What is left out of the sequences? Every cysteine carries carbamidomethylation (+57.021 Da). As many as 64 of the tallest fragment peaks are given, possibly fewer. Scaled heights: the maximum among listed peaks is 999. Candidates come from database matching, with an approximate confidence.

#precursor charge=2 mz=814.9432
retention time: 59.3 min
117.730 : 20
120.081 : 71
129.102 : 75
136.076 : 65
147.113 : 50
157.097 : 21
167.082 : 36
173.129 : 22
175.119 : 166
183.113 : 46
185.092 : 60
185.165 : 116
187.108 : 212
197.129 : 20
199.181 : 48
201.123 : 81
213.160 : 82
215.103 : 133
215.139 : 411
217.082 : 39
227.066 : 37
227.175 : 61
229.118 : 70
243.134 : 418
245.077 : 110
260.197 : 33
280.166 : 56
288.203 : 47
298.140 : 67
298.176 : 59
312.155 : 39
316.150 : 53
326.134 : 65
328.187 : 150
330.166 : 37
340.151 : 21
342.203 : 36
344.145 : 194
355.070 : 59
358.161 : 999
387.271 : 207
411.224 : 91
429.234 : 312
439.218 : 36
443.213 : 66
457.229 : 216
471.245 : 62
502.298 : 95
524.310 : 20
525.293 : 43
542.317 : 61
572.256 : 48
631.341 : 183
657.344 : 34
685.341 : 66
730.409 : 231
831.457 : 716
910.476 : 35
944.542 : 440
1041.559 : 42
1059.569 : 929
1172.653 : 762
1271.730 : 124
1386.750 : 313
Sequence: LEDVLDLTVEDVLR - very strong
Calculated monoisotopic mass: 1627.8669 Da; Explained intensity: 87%; Cleavages seen: 12 of 13; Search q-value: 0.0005; Order taken from the database: L1-E2
Assigned peaks: {"y1": 175.119, "y2": 288.203, "y3": 387.271, "y4": 502.298, "y5": 631.341, "y6": 730.409, "y7": 831.457, "y8": 944.542, "y9": 1059.569, "y10": 1172.653, "y11": 1271.730, "y12": 1386.750, "b2": 243.134, "b3": 358.161, "b4": 457.229, "b6": 685.341, "y9-H2O": 1041.559, "b3-H2O": 340.151, "b4-H2O": 439.218, "a2": 215.139, "a3": 330.166, "a4": 429.234, "a6": 657.344, "internal TV-CO": 173.129, "internal TV-H2O": 183.113, "internal VL-CO": 185.165, "internal DV-CO": 187.108, "internal TV": 201.123, "internal VL": 213.160, "internal DV": 215.103, "internal ED-CO": 217.082, "internal ED-H2O": 227.066, "internal LD": 229.118, "internal ED": 245.077, "internal EDV-H2O": 326.134, "internal DVL": 328.187, "internal LDL": 342.203, "internal EDV": 344.145, "internal DVLD": 443.213}

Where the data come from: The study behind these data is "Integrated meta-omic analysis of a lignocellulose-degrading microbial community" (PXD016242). The sample: organism: SEM1b microbial consortium (Ruminiclostridium thermocellum, Coprothermobacter proteolyticus, Methanothermobacter thermautotrophicus and others); material: cells from culture; medium: spruce cellulose medium; time: 13 h. Proteolysis: trypsin. The peptide ions were fragmented by HCD; the mass spectrometer was Q Exactive.